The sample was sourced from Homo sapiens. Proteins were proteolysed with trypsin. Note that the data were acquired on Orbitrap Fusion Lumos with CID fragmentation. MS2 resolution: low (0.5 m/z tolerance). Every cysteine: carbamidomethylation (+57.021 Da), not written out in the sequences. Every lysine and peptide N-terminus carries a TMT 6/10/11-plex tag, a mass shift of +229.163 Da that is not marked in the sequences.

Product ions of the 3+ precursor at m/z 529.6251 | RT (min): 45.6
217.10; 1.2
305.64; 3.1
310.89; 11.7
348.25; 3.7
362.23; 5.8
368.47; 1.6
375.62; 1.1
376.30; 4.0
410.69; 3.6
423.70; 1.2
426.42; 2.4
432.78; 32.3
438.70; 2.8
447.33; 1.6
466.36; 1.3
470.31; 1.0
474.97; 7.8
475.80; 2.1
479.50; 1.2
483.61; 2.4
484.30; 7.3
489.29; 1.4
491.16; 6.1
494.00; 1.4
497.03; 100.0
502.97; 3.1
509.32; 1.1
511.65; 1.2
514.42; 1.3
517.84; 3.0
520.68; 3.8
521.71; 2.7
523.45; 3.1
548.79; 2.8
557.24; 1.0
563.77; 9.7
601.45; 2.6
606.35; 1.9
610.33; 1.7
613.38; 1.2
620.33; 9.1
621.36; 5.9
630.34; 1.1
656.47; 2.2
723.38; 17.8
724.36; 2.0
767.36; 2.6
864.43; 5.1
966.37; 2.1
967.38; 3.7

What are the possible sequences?
HENIPFEDK
Conf.: 99%

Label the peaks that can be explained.
b3^2 at 305.64; y3^2 at 310.89; b4^2 at 362.23; y1 at 376.30; b5^2 at 410.69; y5^2 at 432.78; b6^2 at 484.30; y2 at 491.16; b7^2 at 548.79; y3 at 620.33; b4 at 723.38; b4 13C at 724.36; y4 at 767.36; y5 at 864.43; b6 at 967.38

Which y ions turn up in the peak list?
y1, y2, y3, y4 and y5.